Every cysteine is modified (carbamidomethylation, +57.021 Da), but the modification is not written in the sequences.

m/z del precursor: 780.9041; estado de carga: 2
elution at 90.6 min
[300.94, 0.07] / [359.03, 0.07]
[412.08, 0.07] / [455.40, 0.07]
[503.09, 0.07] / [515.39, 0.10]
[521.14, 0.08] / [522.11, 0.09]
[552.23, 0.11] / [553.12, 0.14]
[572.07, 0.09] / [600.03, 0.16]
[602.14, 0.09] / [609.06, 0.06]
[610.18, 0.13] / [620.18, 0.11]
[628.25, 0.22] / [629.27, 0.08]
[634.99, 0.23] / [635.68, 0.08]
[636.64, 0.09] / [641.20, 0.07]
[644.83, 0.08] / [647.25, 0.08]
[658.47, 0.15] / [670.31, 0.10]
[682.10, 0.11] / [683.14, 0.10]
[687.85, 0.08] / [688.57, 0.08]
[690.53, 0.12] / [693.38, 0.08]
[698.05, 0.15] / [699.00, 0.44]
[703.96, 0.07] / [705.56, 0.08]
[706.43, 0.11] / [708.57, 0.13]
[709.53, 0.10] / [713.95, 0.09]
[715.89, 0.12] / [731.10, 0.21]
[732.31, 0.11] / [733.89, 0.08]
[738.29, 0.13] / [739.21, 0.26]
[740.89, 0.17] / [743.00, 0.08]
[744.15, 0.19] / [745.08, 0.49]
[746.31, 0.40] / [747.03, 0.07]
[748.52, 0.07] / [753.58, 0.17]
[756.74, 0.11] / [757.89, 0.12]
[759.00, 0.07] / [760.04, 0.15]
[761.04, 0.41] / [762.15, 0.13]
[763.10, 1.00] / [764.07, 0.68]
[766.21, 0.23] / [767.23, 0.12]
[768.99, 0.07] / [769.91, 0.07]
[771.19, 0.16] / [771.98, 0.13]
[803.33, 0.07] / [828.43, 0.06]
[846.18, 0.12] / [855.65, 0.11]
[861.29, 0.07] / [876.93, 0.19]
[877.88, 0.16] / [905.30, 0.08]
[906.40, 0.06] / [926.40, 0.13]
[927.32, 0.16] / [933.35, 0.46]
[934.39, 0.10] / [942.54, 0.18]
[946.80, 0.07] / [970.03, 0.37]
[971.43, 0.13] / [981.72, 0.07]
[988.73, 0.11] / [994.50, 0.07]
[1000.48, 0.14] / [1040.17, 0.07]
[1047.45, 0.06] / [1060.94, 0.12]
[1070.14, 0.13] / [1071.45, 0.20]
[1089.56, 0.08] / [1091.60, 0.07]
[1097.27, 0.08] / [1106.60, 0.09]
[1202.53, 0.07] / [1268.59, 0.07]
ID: DAAGEALGAFDALLAR
Probability correct: 0.90
Alternative assignments: none close
PTMs: none
Formula: C68H109N19O23
Precursor mass error: -0.5 ppm
Fragment assignments:
y9 933.35
b7 628.25
b12-H2O 1071.45
y6 658.47
b11-H2O 1000.48
b7-H2O 610.18
b9-H2O 738.29
y9 13C 934.39
b6 515.39
y14 2+ 687.85
b7 13C 629.27
b12 1089.56
y4-NH3 455.40
b13 1202.53

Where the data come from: Digest: trypsin. MS/MS fragmentation: CID. Fragment masses are of low resolution, good to about 0.5 m/z.